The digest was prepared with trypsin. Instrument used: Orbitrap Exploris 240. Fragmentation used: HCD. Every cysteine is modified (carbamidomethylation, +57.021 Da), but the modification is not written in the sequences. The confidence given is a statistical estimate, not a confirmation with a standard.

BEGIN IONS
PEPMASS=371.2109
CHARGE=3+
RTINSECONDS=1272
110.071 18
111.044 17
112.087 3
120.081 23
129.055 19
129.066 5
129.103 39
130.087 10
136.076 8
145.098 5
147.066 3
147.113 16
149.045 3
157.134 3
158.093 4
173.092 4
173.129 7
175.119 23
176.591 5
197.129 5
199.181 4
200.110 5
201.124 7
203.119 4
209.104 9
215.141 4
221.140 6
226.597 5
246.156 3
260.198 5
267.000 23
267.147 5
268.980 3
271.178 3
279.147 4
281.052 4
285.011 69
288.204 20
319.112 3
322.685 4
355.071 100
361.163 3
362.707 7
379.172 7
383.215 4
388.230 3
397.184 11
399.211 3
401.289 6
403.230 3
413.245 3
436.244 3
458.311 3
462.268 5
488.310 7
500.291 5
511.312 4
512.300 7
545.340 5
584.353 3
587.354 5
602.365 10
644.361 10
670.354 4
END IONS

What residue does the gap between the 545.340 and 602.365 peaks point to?
Peak-to-peak difference 57.025; matches glycine (G), residue mass 57.021.

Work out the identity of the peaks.
y1 +R 175.119 | y2 +I 288.204 | y3 +I 401.289 | y5 +GS 545.340 | y6 +G 602.365 | b2 +HA 209.104 | b4 +TS 397.184 | y1-NH3 158.093 | y2-NH3 271.178 | y6-H2O 584.353 | b4-H2O 379.172 | imm(H) 110.071 | imm(R-NH3) 112.087

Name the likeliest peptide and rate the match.
HATSLGGSIIR (99%)

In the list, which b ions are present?
b2 and b4.

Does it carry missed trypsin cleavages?
No.

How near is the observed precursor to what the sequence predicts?
The calculated m/z comes out at 371.2121, for an error of -3.3 ppm.

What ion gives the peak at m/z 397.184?
Peak m/z 397.184 -> b4: the first 4 residues (HATS), charge 1+.